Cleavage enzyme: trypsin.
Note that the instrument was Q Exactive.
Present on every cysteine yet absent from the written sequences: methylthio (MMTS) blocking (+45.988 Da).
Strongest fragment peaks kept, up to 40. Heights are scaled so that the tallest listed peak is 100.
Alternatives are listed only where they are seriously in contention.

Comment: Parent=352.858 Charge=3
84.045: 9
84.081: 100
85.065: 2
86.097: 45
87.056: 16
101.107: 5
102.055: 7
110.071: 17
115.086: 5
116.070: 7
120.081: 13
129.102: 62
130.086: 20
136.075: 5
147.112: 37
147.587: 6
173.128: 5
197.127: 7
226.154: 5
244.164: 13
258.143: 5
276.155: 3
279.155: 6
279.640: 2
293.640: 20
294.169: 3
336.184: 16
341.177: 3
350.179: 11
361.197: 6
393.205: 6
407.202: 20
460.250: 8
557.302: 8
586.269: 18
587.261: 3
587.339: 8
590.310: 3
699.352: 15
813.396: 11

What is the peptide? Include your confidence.
HRYEINPK
Probability: 99%

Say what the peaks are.
imm. K-NH3: 84.081
y1-H2O: 129.102
imm. L/I: 86.097
y1: 147.112
y1-NH3: 130.086
b4++: 293.640
b6++: 407.202
b4: 586.269
imm. H: 110.071
imm. N: 87.056
b5: 699.352
y2: 244.164
b5++: 350.179
b6: 813.396
imm. E-H2O: 84.045
y7++: 460.250
imm. E: 102.055
b2++: 147.587
imm. K: 101.107
imm. Y: 136.075
y2-H2O: 226.154
b2: 294.169
y3-NH3: 341.177
b2-H2O: 276.155

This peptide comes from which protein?
CTP synthase 1 (URA7, P28274), residues 489 to 496 (other genes whose proteins hold it: 1).